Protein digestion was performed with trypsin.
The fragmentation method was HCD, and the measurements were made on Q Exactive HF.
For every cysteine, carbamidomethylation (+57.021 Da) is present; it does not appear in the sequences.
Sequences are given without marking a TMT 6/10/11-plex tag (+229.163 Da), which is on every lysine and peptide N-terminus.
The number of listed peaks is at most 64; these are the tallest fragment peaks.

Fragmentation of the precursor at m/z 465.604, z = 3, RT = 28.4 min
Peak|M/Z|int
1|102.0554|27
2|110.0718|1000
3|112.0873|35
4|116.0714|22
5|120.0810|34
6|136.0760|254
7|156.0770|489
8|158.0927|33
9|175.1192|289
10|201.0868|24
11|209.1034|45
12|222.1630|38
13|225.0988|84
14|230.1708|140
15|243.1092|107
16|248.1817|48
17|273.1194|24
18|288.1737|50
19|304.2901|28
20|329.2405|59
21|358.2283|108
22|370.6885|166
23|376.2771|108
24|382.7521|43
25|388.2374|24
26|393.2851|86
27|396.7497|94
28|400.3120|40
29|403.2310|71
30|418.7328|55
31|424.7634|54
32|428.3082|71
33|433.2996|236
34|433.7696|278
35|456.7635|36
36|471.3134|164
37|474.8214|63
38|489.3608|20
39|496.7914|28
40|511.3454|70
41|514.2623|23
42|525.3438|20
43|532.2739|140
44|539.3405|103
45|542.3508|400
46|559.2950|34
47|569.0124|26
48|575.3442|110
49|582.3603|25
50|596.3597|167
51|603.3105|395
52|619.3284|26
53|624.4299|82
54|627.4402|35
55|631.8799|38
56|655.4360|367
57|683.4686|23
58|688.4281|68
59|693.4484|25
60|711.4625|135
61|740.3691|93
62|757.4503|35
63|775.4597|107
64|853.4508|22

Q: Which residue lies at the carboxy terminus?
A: Arginine, symbol R.

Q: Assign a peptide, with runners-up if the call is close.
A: QIALHAELDR - confident

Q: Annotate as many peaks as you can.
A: imm E = 102.0554 | imm H = 110.0718 | imm R-NH3 = 112.0873 | y1-NH3 = 158.0927 | y1 = 175.1192 | internal AE = 201.0868 | internal HA = 209.1034 | whole tag = 230.1708 | y2-NH3 = 273.1194 | b1 = 358.2283 | y6 2+ = 370.6885 | b5-NH3 2+ = 388.2374 | b5 2+ = 396.7497 | y3 = 403.2310 | b2 = 471.3134 | b7 2+ = 496.7914 | y4-H2O = 514.2623 | y4 = 532.2739 | b3 = 542.3508 | y5 = 603.3105 | a4 = 627.4402 | b4 = 655.4360 | y6 = 740.3691 | y7 = 853.4508

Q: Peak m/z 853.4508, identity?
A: m/z 853.4508 = y7; the last 7 residues (LHAELDR), charge 1+.

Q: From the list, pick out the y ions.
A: y1, y3, y4, y5, y6 and y7.

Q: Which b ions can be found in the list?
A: b1, b2, b3, b4, b5 and b7.

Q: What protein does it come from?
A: Adaptor protein, phosphotyrosine interacting with PH domain and leucine zipper 1 (Appl1, A0ABK0M7T7), residues 636 to 645.